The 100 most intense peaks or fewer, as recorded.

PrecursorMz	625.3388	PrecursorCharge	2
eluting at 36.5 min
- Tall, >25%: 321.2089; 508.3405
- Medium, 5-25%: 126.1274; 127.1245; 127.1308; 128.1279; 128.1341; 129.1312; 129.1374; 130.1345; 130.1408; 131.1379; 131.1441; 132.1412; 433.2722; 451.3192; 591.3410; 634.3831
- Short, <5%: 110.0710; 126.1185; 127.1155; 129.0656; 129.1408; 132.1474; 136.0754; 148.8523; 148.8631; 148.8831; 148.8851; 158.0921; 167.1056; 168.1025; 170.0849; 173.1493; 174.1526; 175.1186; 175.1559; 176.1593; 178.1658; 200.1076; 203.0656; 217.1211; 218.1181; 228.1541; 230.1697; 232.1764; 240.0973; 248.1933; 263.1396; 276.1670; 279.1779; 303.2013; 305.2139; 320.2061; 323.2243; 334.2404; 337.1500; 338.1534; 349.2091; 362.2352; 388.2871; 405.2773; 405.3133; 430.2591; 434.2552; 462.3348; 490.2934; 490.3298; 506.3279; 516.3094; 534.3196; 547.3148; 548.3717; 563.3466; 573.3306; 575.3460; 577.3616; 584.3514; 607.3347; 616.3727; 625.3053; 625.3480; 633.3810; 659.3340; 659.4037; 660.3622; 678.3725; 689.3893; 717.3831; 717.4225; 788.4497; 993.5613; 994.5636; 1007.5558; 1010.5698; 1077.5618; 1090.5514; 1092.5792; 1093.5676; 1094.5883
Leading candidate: (+304.21)-GATGC(+47.98)GK(+304.21), highly likely
Mods: a TMTpro tag on the N-terminus, trioxidation on C5 and a TMTpro tag on K7; Monoisotopic mass: 1248.6629 Da; Cleavages seen: 6 of 6; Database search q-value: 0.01; Source protein: ATP-dependent RNA helicase A (Dhx9, O70133); Protein's organism: Mus musculus; Precursor neutral mass: 1248.663 Da
Identified fragments:
- reporter, 126.1185
- reporter, 126.1274
- reporter, 127.1245
- reporter, 127.1308
- reporter, 128.1279
- reporter, 128.1341
- reporter, 129.1312
- reporter, 129.1374
- reporter, 129.1408
- reporter, 130.1345
- reporter, 130.1408
- reporter, 131.1379
- reporter, 131.1441
- reporter, 132.1412
- reporter, 132.1474
- whole tag, 305.2139
- a1, 334.2404
- b1, 362.2352
- a2, 405.2773
- b2, 433.2722
- y1, 451.3192
- y2-18, 490.3298
- a3, 506.3279
- y2, 508.3405
- b3-18, 516.3094
- b3, 534.3196
- a4, 563.3466
- b4-18, 573.3306
- b4, 591.3410
- y3, 659.3340

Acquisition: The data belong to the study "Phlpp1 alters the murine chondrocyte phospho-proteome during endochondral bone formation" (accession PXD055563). Sample source (organism): Mus musculus. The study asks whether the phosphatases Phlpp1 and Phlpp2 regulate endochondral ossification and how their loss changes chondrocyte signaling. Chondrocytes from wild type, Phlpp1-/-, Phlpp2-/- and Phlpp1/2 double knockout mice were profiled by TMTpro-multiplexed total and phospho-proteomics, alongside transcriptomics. Sample details: material: chondrocytes; extract: total protein (unenriched); fraction: 02. The digestion used trypsin. Instrument: Orbitrap Fusion Lumos.